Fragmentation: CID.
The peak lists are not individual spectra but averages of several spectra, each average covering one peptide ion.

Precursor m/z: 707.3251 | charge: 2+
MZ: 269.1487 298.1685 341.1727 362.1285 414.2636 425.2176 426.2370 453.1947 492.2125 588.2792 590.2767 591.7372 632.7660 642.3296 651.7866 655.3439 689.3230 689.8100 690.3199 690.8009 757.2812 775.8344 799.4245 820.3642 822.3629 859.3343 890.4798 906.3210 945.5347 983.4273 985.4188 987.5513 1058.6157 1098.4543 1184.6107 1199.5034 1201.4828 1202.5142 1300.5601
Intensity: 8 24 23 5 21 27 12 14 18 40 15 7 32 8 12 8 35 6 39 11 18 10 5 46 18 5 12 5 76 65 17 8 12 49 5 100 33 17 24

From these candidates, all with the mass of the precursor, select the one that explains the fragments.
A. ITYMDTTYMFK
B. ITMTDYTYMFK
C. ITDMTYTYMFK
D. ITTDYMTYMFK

D fits best. Per candidate, the matched b and y ions number 6 for A, 5 for B, 5 for C and 8 for D.

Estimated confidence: near certain, 99%
Peak identities: 425.2176 [y3], 492.2125 [y7++], 588.2792 [y4], 591.7372 [y9-NH3++], 689.3230 [y5], 820.3642 [y6], 983.4273 [y7], 1098.4543 [y8], 1199.5034 [y9]